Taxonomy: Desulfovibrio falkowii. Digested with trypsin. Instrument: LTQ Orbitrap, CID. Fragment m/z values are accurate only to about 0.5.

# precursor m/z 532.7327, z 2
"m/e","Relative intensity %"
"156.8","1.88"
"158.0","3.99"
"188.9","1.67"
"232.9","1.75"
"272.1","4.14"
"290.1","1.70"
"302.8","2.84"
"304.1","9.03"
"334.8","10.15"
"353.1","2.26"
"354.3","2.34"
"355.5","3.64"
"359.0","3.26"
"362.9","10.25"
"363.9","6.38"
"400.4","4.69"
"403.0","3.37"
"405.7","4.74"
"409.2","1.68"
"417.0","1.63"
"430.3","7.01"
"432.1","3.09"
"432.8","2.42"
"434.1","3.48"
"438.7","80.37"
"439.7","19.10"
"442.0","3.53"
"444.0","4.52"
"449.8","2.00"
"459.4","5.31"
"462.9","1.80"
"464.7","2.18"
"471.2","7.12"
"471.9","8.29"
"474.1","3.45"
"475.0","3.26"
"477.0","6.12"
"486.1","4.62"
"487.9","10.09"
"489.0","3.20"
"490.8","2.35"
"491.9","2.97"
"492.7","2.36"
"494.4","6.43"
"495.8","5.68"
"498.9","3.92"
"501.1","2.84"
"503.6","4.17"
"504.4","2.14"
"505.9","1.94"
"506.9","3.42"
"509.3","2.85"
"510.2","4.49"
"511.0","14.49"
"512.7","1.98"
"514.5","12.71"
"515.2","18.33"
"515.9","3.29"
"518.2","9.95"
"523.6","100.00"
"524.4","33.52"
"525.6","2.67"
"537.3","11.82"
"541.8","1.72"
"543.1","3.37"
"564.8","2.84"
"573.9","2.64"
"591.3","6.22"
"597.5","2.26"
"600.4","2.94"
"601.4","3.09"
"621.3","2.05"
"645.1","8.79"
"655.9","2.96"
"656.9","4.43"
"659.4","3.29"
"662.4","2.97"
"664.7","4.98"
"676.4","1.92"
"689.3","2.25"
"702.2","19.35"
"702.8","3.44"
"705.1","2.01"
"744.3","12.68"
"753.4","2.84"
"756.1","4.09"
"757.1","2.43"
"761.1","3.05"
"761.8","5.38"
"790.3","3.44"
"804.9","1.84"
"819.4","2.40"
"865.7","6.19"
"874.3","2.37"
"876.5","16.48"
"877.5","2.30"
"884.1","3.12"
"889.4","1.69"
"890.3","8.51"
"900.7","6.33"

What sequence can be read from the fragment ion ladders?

Given a precursor m/z of 532.7327 and a charge of 2+, the neutral mass equals 1063.451 Da.

y ladder (C-terminus first), start = water + proton (19.018):
y2 304.1: +285.1 = a gap that could be E + R, or V + W
y4 474.1: +170.0 = a gap that could be A + V, or G + L/I
y 702.2: +228.1 = a gap that could be D + L/I, or E + V, or M + P, or N + N
y 876.5: +174.3 = C(+71.04)
Difference between MH+ and the last y ion: 188.0 = a gap that could be G + M, or S + T

For the b series, read from the N-terminus and start from a proton (1.007):
b 362.9: +361.9 = a stretch of undetermined residues
b 477.0: +114.1 = maybe N, or G + G
b 591.3: +114.3 = N
b 761.1: +169.8 = a gap that could be A + V, or G + L/I
b 890.3: +129.2 = E
Remainder from the last b ion to MH+ minus water: 156.1 = R

What the steps support is (188.0 Da)C[Propionamide](114.1 Da)N(169.8 Da)ER; they leave the rest open.

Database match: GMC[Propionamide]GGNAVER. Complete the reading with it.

The gap of 188.0 is GM, calculated 188.062.
The gap of 114.1 is GG, calculated 114.043.
The gap of 169.8 is AV, calculated 170.106.
Total: 1063.454 Da calculated, 1063.451 Da from the precursor.

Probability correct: 0.99
Fragment assignments:
m/z 523.6: precursor-H2O^2
m/z 438.7: y8^2
m/z 702.2: y7
m/z 876.5: y8
m/z 744.3: b8-NH3
m/z 362.9: b3
m/z 334.8: a3
m/z 304.1: y2
m/z 645.1: y6 or b7-NH3
m/z 890.3: b9
m/z 591.3: b6
m/z 477.0: b5
m/z 474.1: y4
m/z 761.1: b8
m/z 877.5: y8 isotope